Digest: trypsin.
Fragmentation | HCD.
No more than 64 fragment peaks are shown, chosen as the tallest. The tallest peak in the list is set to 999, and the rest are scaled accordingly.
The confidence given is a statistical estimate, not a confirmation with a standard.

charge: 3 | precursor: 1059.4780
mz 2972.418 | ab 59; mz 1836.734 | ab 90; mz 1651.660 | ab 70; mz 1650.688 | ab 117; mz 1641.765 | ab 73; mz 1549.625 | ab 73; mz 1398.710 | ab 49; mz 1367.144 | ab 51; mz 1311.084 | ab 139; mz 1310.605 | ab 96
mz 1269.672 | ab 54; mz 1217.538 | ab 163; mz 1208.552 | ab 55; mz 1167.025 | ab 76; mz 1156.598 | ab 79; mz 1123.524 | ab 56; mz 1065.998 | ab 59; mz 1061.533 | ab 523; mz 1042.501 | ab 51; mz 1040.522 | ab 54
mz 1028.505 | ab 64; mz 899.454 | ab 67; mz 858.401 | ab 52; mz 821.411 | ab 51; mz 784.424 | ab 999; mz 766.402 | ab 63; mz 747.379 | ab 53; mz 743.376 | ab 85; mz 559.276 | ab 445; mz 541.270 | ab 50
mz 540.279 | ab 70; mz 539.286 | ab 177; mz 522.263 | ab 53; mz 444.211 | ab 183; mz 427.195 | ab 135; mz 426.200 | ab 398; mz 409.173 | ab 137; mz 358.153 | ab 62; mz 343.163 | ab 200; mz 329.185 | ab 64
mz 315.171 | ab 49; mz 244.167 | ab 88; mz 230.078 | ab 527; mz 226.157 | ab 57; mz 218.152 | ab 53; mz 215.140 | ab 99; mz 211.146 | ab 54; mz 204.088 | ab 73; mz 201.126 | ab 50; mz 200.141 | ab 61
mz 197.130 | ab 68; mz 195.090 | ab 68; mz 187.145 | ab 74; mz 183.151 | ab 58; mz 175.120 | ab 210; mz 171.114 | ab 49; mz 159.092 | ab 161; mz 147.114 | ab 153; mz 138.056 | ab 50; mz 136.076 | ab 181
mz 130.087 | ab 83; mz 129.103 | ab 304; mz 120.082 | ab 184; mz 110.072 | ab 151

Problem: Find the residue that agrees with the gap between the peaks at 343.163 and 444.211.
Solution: Measured gap 101.048 versus residue mass 101.048: a match to threonine (T).

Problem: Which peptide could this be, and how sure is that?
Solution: DNLTLWTSDMQDDGADEIKEDPKPDEAK
Reliability: almost certain, 99%

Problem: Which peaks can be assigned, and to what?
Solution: 147.114 (y1), 218.152 (y2), 559.276 (y5), 784.424 (y7), 899.454 (y8), 1028.505 (y9), 1156.598 (y10), 1269.672 (y11), 1398.710 (y12), 821.411 (y15++), 1065.998 (y19++), 1167.025 (y21++), 1217.538 (y22++), 230.078 (b2), 343.163 (b3), 444.211 (b4), 743.376 (b6), 129.103 (y1-H2O), 130.087 (y1-NH3), 200.141 (y2-H2O), 201.126 (y2-NH3), 329.185 (y3-H2O), 541.270 (y5-H2O), 766.402 (y7-H2O), 426.200 (b4-H2O), 539.286 (b5-H2O), 315.171 (a3), 187.145 (internal LT-CO), 197.130 (internal LT-H2O), 215.140 (internal LT), 226.157 (internal PK), 159.092 (imm W)

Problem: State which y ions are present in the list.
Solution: y1, y2, y5, y7, y8, y9, y10, y11, y12, y15, y19, y21 and y22.

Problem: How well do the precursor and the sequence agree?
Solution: The theoretical value, m/z 1059.4786, yields a relative error of -0.6 ppm.

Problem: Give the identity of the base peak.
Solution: The ion y7 accounts for m/z 784.424: the last 7 residues (PKPDEAK), charge 1+.

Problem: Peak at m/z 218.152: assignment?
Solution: m/z: 218.152 | Ion: y2 | Description: the last 2 residues (AK), charge 1+